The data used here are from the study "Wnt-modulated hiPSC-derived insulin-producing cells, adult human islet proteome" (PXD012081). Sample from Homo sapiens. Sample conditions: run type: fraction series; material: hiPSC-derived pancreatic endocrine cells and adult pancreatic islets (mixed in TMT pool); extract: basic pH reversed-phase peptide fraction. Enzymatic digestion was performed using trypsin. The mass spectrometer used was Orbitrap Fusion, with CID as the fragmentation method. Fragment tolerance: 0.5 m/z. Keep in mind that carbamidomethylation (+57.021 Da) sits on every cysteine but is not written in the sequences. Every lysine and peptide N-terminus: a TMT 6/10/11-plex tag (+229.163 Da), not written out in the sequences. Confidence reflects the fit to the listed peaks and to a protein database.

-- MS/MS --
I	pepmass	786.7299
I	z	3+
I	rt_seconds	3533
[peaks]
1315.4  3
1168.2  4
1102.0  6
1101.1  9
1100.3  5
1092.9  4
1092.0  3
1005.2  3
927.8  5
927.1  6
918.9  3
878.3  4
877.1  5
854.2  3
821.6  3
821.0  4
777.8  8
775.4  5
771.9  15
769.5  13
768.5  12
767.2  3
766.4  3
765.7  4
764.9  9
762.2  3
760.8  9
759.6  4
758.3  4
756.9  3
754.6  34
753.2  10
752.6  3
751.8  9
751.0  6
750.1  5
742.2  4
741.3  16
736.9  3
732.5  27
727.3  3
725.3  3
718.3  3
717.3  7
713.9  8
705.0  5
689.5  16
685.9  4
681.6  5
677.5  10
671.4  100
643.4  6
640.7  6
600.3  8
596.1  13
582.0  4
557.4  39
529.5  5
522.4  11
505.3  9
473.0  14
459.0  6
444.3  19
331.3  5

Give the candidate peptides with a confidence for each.
- NKNEVFYQCPDQMAR [high, 99%]

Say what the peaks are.
b8-H2O++ = 732.5; b8++ = 741.3; b4++ = 473.0; b6++ = 596.1; b5++ = 522.4; b7++ = 677.5; y4 = 505.3; y6 = 717.3; y6 13C = 718.3; b9++ = 821.6